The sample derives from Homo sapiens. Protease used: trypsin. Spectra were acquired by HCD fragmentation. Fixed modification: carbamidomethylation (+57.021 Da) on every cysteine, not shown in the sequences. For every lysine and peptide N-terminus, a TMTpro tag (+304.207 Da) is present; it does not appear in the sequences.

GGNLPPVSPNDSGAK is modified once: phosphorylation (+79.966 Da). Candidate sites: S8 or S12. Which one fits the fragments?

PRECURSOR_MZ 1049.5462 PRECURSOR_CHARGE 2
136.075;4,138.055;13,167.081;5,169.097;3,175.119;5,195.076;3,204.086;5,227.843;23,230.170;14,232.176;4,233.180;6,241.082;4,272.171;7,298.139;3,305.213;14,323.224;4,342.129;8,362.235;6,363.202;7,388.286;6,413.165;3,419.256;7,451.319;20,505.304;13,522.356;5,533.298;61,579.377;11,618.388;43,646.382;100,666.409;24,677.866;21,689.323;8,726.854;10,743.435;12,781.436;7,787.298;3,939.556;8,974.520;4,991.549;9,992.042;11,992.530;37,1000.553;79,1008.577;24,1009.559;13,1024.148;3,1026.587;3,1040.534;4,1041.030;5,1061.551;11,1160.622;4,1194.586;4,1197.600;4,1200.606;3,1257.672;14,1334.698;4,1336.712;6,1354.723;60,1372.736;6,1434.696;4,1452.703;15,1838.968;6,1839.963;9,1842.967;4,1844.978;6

Ion(s) y4 at 666.409, y5 at 781.436 and y7 at 992.530: match for S8, no match for S12. The modification resides on S8; written in full, GGNLPPVS[+79.9663]PNDSGAK.

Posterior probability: 99%
Annotation:
451.319  y1
522.356  y2
579.377  y3
666.409  y4
781.436  y5
992.530  y7
1452.703  y11
726.854  y11^2+
362.235  b1
419.256  b2
533.298  b3
646.382  b4
743.435  b5
939.556  b7
974.520  y7-H2O
1061.551  y8-H3PO4
1160.622  y9-H3PO4
1257.672  y10-H3PO4
1354.723  y11-H3PO4
1434.696  y11-H2O
677.866  y11-H3PO4^2+
1008.577  b8-H3PO4
1334.698  b11-H3PO4
505.304  a3
618.388  a4
1000.553  p-H3PO4^2+
1040.534  p-H2O^2+
1041.030  p-NH3^2+
305.213  whole tag